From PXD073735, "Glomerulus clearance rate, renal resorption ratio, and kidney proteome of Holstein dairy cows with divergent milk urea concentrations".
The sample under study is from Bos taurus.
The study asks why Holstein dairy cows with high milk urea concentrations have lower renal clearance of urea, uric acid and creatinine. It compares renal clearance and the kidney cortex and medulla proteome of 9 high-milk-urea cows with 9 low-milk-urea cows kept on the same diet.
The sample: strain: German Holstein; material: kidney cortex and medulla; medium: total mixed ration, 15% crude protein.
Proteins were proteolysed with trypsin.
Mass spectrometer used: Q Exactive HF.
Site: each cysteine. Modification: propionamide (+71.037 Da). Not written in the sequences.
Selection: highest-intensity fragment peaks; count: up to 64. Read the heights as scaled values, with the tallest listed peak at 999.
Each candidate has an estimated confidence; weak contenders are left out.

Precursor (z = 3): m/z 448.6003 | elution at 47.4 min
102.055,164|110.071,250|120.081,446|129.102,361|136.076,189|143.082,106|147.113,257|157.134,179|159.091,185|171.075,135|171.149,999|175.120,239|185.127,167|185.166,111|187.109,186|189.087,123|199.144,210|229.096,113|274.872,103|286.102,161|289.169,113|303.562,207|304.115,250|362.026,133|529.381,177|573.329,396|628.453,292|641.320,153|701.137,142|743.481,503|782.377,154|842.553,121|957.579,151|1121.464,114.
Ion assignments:
m/z 147.11: y1
m/z 529.38: y4
m/z 628.45: y5
m/z 743.48: y6
m/z 842.55: y7
m/z 957.58: y8
m/z 573.33: y10++
m/z 199.14: b2
m/z 129.10: y1-H2O
m/z 171.15: a2
m/z 171.08: int ST-H2O
m/z 187.11: int VS
m/z 189.09: int ST
m/z 286.10: int STD-H2O
m/z 304.12: int STD
Shortlist:
1. VVSTDVDVILRK: 99%
Formula: C59H106N16O19; Bonds covered: 7 of 11; Source protein: Palmitoyl-protein thioesterase ABHD10, mitochondrial (ABHD10, Q5E9H9); Residues: 264-275; Observed mass: 1342.779 Da; Residues whose order the peaks leave open: S3-T4, I9-R11